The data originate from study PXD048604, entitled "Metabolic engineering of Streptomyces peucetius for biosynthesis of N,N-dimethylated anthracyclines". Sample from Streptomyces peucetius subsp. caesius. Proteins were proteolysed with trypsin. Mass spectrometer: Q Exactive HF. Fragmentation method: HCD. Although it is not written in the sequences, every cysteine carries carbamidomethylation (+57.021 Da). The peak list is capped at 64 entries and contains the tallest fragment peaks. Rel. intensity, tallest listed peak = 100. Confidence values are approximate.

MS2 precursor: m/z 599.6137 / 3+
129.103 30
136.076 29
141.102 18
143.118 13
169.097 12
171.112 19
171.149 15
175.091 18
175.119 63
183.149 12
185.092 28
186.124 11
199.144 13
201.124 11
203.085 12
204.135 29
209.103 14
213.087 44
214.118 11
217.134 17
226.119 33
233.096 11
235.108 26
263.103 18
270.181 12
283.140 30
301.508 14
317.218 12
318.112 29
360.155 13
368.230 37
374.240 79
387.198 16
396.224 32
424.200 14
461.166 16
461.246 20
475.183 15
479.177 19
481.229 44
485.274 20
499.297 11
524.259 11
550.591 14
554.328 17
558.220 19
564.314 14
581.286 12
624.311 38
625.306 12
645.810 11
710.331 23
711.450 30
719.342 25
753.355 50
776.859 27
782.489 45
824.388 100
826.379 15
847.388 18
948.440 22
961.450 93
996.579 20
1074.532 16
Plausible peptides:
  FPDFDTIHAEYTGQR (0.99)
Formula: C81H113N21O26
Error: +1.5 ppm
Bond coverage: 11 of 14
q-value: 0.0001
Precursor neutral mass: 1795.819 Da
Residues whose order the peaks leave open: D5-T6, T12-Q14
Assignments: [(824.39, "y7"), (961.45, "y8"), (175.12, "y1"), (753.36, "y6"), (481.23, "y8++"), (624.31, "y5"), (136.08, "Y immonium"), (776.86, "y13++"), (719.34, "y12++"), (710.33, "y12-H2O++"), (461.25, "y4"), (479.18, "internal DFDT"), (217.13, "a2"), (1074.53, "y9"), (475.18, "internal PDFD"), (550.59, "y14+++"), (360.16, "b3"), (645.81, "y11++")]
Likely also present: MADVALVNPIR [z=2] - b2 203.09, b3 318.11, y4 499.30, y6 711.45, y7 782.49, y9 996.58